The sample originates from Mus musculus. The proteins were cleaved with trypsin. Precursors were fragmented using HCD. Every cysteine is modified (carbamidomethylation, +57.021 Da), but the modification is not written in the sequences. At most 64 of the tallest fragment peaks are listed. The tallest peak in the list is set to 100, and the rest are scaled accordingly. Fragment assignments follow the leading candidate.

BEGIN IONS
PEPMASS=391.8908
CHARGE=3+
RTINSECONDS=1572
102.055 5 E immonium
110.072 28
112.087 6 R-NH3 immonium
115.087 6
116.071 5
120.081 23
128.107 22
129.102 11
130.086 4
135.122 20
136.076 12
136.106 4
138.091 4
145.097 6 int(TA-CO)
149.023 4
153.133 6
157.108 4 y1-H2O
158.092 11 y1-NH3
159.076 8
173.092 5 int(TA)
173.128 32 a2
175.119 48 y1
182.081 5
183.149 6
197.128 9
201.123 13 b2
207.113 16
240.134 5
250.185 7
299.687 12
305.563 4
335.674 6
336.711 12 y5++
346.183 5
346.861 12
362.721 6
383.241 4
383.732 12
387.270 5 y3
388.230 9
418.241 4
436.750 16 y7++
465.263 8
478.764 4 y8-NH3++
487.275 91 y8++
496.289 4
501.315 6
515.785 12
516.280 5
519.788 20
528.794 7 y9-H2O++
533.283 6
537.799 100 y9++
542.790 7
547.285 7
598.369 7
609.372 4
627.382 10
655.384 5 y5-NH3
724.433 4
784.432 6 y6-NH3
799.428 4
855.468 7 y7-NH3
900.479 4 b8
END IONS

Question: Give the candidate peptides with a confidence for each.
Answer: {"VTTAEREIVR": "99%"}